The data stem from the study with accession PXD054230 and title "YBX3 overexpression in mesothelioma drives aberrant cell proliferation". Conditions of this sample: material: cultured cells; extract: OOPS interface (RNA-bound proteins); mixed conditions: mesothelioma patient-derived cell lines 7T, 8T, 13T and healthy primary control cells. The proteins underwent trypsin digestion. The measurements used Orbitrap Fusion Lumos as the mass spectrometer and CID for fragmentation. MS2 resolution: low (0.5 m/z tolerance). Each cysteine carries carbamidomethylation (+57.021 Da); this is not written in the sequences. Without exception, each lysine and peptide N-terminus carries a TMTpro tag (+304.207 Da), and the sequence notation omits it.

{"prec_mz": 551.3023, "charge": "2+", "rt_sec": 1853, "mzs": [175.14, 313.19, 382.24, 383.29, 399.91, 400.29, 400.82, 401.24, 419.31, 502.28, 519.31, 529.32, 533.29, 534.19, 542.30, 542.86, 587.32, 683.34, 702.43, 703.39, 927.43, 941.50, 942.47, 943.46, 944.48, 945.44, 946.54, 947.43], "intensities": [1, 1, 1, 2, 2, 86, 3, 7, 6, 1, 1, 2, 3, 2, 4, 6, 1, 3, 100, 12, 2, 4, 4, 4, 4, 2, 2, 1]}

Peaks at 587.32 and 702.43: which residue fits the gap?
The match is aspartate (D): gap 115.11, residue mass 115.03.

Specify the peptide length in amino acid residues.
7 residues long.

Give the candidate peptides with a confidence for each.
NPADPQR [95%]

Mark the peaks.
175.14 = y1, 400.29 = y3, 683.34 = y6, 419.31 = b1, 587.32 = b3, 702.43 = b4, 382.24 = y3-H2O, 383.29 = y3-NH3, 542.30 = precursor-H2O^2, 703.39 = b4+i

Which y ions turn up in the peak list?
y1, y3 and y6.

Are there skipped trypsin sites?
No site was missed.

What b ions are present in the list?
b1, b3 and b4.